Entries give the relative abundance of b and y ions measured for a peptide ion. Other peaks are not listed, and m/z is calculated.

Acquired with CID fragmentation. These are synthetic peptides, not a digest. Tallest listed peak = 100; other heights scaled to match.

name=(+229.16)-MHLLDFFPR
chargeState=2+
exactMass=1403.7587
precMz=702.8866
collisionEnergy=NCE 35
 mass/charge           RA          Ion
     272.172            3           y2
     361.211            7           b1
     362.723            1         b4++
     419.240            2           y3
     420.236            7         b5++
     493.770            3         b6++
     498.270            9           b2
     522.785            2         y8++
     566.309          100           y4
     567.304           29         b7++
     611.354           10           b3
     615.831            2         b8++
     681.336           16           y5
     724.438            4           b4
     794.420            7           y6
     839.465           87           b5
     907.504            6           y7
     986.533            4           b6
    1044.562           14           y8
    1133.602            8           b7
    1230.654            2           b8

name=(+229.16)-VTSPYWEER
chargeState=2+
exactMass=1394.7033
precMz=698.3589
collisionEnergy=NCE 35
 mass/charge           RA          Ion
     304.162           64           y2
     329.239           32           b1
     430.286           20           b2
     433.204            3           y3
     517.318           33           b3
     619.283            6           y4
     777.434           54           b5
     782.347            3           y5
     879.400           37           y6
     963.514           33           b6
     966.432           27           y7
    1067.479           89           y8
    1092.556          100           b7
    1221.599           42           b8

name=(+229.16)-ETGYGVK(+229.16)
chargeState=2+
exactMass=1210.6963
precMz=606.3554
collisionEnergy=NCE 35
 mass/charge           RA          Ion
     359.213           68           b1
     376.276           90           y1
     460.260           34           b2
     475.344           19           y2
     517.282           30           b3
     532.366           60           y3
     680.345           35           b4
     695.429           28           y4
     737.367           34           b5
     752.450           53           y5
     836.435           58           b6
     853.498          100           y6

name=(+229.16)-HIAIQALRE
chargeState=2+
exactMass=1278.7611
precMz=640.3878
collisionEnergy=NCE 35
 mass/charge           RA          Ion
     244.645            7         y4++
     304.162            5           y2
     332.721            4         b4++
     367.229           67           b1
     396.750           31         b5++
     400.735            3         y7++
     417.246            4           y3
     432.269           36         b6++
     457.277            3         y8++
     480.313           38           b2
     488.283           13           y4
     551.350           42           b3
     566.861           76         b8++
     616.341           23           y5
     664.434           29           b4
     729.425           23           y6
     792.493           22           b5
     800.462           92           y7
     863.530           21           b6
     913.547          100           y8
     976.614           14           b7

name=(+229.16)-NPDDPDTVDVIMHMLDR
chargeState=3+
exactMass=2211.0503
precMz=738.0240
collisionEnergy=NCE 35
 mass/charge           RA          Ion
     290.146            2           y2
     344.213            6           b1
     401.689            5         y6++
     403.230            5           y3
     458.231            7         y7++
     507.765           13         y8++
     534.270           19           y4
     556.293           11           b3
     565.278            7         y9++
     614.812            6        y10++
     665.336           12        y11++
     671.329          100           y5
     722.850           20        y12++
     768.373            3           b5
     802.370           38           y6
     828.890            3        y14++
     839.901            7        b13++
     883.399           16           b6
     886.403            4        y15++
     905.421            9        b14++
     915.454           29           y7
     934.930            5        y16++
     961.963            6        b15++
     984.447            9           b7
    1014.522            8           y8
    1019.477           38        b16++
    1083.516            4           b8
    1129.549           19           y9
    1198.542           16           b9
    1228.618            3          y10
    1297.611            5          b10
    1329.665            1          y11
    1410.695            2          b11
    1541.735            3          b12

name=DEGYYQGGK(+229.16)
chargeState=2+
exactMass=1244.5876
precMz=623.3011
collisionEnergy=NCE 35
 mass/charge           RA          Ion
     245.077            9           b2
     302.098           20           b3
     309.692            2         y4++
     376.276           17           y1
     391.224            9         y5++
     433.297           24           y2
     465.162           26           b4
     472.756            8         y6++
     490.319          100           y3
     501.266           31         y7++
     565.788            4         y8++
     618.377            8           y4
     628.225            3           b5
     756.284           34           b6
     781.441           62           y5
     813.305            8           b7
     870.326            5           b8
     944.504            2           y6
    1001.525            4           y7

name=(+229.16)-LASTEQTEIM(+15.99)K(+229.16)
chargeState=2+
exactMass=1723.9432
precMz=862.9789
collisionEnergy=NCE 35
 mass/charge           RA          Ion
     343.254           50           b1
     376.276           50           y1
     414.291           50           b2
     636.395           50           y3
     731.414          100           b5
    1089.562          100           b8
    1202.647          100           b9
    1311.666           50           y9
    1382.703           50          y10

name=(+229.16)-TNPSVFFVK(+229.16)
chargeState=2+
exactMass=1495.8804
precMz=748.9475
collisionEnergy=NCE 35
 mass/charge           RA          Ion
     331.218           23           b1
     376.276           53           y1
     445.261           58           b2
     475.344           31           y2
     542.314            5           b3
     622.413            3           y3
     629.346           21           b4
     728.414           39           b5
     769.481           68           y4
     868.549           17           y5
     875.482           31           b6
     955.581           12           y6
    1022.551           32           b7
    1052.634          100           y7
    1121.619           36           b8
    1166.677           32           y8

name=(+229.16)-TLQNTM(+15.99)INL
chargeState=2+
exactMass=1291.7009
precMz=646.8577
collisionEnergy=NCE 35
 mass/charge           RA          Ion
     246.145           35           y2
     331.218            4           b1
     359.229           19           y3
     444.302           10           b2
     506.264           10           y4
     572.361           50           b3
     607.312            8           y5
     686.403           13           b4
     721.355            8           y6
     787.451           21           b5
     849.413            4           y7
     934.487           69           b6
     962.498            2           y8
    1047.571          100           b7

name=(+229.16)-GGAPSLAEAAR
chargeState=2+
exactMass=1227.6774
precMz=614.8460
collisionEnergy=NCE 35
 mass/charge           RA          Ion
     175.119           11           y1
     246.156            4           y2
     259.140            6         y5++
     287.192           25           b1
     317.193           85           y3
     344.213           45           b2
     359.198            4         y7++
     407.725            3         y8++
     415.250          100           b3
     443.243            4         y9++
     446.236            8           y4
     471.754            4        y10++
     512.303            7           b4
     517.273           10           y5
     599.335           45           b5
     630.357            8           y6
     712.419           51           b6
     717.389            4           y7
     783.456           33           b7
     814.442           69           y8
     885.479           22           y9
     912.499           59           b8
     942.500           11          y10
     983.536           16           b9
    1054.573           23          b10

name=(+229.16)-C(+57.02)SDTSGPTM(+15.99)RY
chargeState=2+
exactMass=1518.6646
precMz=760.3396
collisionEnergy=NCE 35
 mass/charge           RA          Ion
     338.182            2           y2
     390.201            6           b1
     477.233            3           b2
     485.218            2           y3
     522.227            1         y9++
     565.743            1        y10++
     592.260          100           b3
     669.803           13        b10++
     683.318            4           y5
     693.307            6           b4
     740.340            5           y6
     780.340            9           b5
     827.372            3           y7
     837.361            8           b6
     928.419           54           y8
    1035.461            6           b8
    1043.446            2           y9
    1130.478            6          y10
    1182.497            2           b9

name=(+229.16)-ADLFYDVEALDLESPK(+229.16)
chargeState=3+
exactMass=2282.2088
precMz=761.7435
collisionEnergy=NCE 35
 mass/charge           RA          Ion
     376.276           13           y1
     416.234            1           b2
     473.328          100           y2
     515.803            2         y7++
     529.318            4           b3
     551.321            1         y8++
     560.361           42           y3
     615.843            2         y9++
     665.377            4        y10++
     676.387            6           b4
     689.403           25           y4
     722.890            7        y11++
     802.487            5           y5
     839.450            6           b5
     917.514           10           y6
     954.477            6           b6
    1053.545           14           b7
    1182.588           10           b8
    1253.625            5           b9
    1366.709           11          b10
    1481.736            6          b11